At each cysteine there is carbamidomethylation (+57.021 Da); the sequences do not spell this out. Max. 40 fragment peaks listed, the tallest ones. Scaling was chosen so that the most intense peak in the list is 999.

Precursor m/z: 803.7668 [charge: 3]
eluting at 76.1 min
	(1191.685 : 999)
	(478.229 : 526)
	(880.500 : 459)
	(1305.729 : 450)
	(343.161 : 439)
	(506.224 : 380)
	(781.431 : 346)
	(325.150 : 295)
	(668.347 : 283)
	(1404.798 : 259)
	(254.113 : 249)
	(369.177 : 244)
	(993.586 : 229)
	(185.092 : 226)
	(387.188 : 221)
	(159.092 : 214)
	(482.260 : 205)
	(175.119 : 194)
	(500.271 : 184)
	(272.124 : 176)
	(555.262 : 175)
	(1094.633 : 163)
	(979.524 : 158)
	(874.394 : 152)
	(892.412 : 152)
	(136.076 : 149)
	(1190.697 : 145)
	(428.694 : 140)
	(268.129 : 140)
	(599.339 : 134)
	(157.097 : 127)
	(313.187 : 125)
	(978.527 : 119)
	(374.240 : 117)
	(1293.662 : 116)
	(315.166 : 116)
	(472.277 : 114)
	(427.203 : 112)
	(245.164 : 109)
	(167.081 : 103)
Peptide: PSSAYPSTTIVNPTIVLLQHN(+0.98)R (confidence 98%)
PTMs: deamidation on N21
Elemental formula: C107H173N29O34
Monoisotopic mass: 2408.2700 Da
Intensity explained: 79%
Protein match: Sorbin and SH3 domain-containing protein 1 (SORBS1, Q9BX66)
Location: 297-318
Protein's organism: Homo sapiens
Ions assigned: 175.119 y1; 427.203 y3; 555.262 y4; 668.347 y5; 781.431 y6; 880.500 y7; 993.586 y8; 1094.633 y9; 1191.685 y10; 1305.729 y11; 1404.798 y12; 185.092 b2; 272.124 b3; 343.161 b4; 506.224 b5; 892.412 b9; 167.081 b2-H2O; 254.113 b3-H2O; 325.150 b4-H2O; 874.394 b9-H2O; 157.097 a2; 315.166 a4; 478.229 a5; 387.188 int PSTT; 500.271 int PSTTI; 599.339 int PSTTIV; 136.076 imm(Y)

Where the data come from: The material is from Homo sapiens. Digestion protease: trypsin. Fragmentation was carried out by HCD.